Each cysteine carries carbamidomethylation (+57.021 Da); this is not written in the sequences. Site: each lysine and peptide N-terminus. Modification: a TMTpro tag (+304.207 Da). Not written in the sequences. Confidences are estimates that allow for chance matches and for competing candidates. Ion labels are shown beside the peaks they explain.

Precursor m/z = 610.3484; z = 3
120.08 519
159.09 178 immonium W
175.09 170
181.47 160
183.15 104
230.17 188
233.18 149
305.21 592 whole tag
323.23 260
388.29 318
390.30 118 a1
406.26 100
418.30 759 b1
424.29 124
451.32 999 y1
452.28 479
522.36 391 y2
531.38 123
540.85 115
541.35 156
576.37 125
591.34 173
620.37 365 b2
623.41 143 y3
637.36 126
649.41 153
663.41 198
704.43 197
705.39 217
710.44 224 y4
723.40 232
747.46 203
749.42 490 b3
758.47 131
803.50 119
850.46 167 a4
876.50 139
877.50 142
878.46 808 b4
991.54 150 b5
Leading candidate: LW(ox)EELQSTAK
Reliability: good, 90%
Modifications: oxidation on W2
Elemental formula: C70[13C]14H135N15[15N]4O25
Precursor mass error: +0.3 ppm
Intensity explained: 51%
Bonds covered: 9 of 9
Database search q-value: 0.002
Source protein: Spectrin beta chain, erythrocytic (Sptb, P15508)
Protein positions: 1352-1361
Precursor neutral mass: 1828.023 Da

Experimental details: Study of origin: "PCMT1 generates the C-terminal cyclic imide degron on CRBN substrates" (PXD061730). Species listed for the study: Homo sapiens and Mus musculus. Sample details: run type: fraction series; material: hippocampus; tmt channels: wild type and Crbn knockout mice (4 each); fraction: 14. Proteins were proteolysed with trypsin. Instrument: Orbitrap Eclipse; fragmentation: HCD.